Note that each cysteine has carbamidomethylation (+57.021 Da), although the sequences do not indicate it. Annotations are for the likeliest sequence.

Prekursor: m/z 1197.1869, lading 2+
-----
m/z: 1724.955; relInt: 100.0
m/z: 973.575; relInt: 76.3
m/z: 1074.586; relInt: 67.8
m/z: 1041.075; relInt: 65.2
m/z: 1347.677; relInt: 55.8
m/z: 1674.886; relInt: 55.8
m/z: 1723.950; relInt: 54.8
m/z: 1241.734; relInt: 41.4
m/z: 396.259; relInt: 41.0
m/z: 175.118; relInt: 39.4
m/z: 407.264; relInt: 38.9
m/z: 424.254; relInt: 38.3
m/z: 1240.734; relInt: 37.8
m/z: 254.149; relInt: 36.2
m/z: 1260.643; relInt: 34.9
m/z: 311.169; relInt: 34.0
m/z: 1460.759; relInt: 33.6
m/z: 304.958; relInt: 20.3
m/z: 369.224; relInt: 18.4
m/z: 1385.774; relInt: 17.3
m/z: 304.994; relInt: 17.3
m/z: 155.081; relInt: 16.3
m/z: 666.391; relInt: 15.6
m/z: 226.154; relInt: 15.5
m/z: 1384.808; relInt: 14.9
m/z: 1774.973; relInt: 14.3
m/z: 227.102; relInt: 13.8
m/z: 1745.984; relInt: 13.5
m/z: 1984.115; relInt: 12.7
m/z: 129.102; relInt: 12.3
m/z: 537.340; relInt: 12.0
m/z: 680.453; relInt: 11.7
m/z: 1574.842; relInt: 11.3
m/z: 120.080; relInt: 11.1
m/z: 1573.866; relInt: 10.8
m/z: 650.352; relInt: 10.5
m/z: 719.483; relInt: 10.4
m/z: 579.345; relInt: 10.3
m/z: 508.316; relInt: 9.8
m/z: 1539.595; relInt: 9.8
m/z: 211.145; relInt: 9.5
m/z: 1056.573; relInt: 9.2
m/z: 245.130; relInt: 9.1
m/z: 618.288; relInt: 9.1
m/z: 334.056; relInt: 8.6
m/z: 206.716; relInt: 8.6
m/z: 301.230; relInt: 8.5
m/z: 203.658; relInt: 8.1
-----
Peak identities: 175.118 is y1 | 1074.586 is y9 | 1260.643 is y11 | 1347.677 is y12 | 1460.759 is y13 | 1573.866 is y14 | 1674.886 is y15 | 1984.115 is y18 | 1041.075 is y19^2 | 719.483 is b7 | 1056.573 is y9-18 | 407.264 is internal-PPLV
Shortlist: {"KLAPPLVTLLSGEPEVQYVALR": "90%"}
Elemental formula: C111H185N27O31 | Error: -5.7 ppm | Share of listed intensity explained: 35% | Bonds covered: 9 of 21 | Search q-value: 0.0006 | Observed mass: 2392.359 Da

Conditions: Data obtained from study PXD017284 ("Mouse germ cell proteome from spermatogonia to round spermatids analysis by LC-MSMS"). Sample source (organism): Mus musculus. The sample: material: male germ cells; fraction: fraction 5. Digestion: trypsin. Instrument: Q Exactive HF; fragmentation: HCD.